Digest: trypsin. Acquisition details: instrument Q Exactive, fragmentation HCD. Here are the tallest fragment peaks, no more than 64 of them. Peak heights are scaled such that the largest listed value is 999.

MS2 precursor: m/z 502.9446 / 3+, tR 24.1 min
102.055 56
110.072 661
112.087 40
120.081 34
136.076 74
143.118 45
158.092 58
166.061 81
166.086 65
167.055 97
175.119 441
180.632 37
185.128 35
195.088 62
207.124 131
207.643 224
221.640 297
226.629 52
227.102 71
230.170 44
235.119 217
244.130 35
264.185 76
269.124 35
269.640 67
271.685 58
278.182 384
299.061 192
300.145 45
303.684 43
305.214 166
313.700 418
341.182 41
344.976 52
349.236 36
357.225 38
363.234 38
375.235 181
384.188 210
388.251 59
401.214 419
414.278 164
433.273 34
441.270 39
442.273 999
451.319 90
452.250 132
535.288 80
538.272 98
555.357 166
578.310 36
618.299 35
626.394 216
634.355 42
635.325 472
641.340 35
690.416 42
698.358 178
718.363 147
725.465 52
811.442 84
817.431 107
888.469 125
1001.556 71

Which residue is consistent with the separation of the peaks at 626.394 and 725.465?
Observed 99.071, residue mass 99.068, matched to valine (V).

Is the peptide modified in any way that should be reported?
Yes, this peptide carries a TMTpro tag on the N-terminus and oxidation on M5.

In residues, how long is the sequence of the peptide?
Length: 10 residues.

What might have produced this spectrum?
[TMTpro]-HLAVM[Oxidation]PHPER (0.99)

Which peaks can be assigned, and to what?
| m/z | ion |
|---|---|
| 442.273 | b_1 |
| 110.072 | immonium H |
| 635.325 | y_5 |
| 175.119 | y_1 |
| 401.214 | y_3 |
| 313.700 | b_3++ |
| 278.182 | b_2++ |
| 221.640 | b_1++ |
| 235.119 | int PH |
| 626.394 | b_3 |
| 384.188 | y_3-NH3 |
| 305.214 | whole tag |
| 555.357 | b_2 |
| 414.278 | a_1 |
| 718.363 | y_6-CH4SO |
| 207.124 | int PH-CO |
| 888.469 | y_8-CH4SO |
| 817.431 | y_7-CH4SO |
| 538.272 | y_4 |
| 227.102 | int PE |
| 1001.556 | y_9-CH4SO |
| 269.640 | y_4++ |
| 158.092 | y_1-NH3 |
| 102.055 | immonium E |
| 725.465 | b_4 |
| 112.087 | immonium R-NH3 |
| 363.234 | b_4++ |
| 618.299 | y_5-NH3 |
| 185.128 | int LA |

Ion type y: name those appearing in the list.
y1, y3, y4 and y5.

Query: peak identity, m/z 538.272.
The ion at m/z 538.272 is y_4, corresponding to the last 4 residues (HPER), charge 1+.

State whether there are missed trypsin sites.
No missed sites.